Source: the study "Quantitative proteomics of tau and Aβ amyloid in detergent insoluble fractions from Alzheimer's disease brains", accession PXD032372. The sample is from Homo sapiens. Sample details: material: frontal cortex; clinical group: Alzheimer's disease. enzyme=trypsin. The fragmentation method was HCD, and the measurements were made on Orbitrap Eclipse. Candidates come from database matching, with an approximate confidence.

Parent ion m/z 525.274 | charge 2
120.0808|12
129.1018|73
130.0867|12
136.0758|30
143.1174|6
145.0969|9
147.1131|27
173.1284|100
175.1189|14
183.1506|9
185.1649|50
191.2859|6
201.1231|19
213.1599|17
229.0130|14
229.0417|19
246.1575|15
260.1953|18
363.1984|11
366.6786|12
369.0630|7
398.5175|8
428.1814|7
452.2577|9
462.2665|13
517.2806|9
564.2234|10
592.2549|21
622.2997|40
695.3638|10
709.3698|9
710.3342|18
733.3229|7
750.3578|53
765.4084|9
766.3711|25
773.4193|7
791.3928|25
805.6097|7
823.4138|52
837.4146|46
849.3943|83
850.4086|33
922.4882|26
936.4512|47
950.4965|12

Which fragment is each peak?
173.1284 (a2) | 175.1189 (y1) | 201.1231 (b2) | 363.1984 (y3) | 366.6786 (y6-H2O++) | 462.2665 (y4) | 622.2997 (y5) | 733.3229 (y6-NH3) | 750.3578 (y6) | 936.4512 (y8)

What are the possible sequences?
ISVQC[Carbamidomethyl]VTSR
Certainty: 99%
Probably co-isolated: KVLGDYDIK [z=2] - 147.1131 (y1) | 260.1953 (y2) | 710.3342 (y6) | 791.3928 (b7) | 823.4138 (y7) | 922.4882 (y8)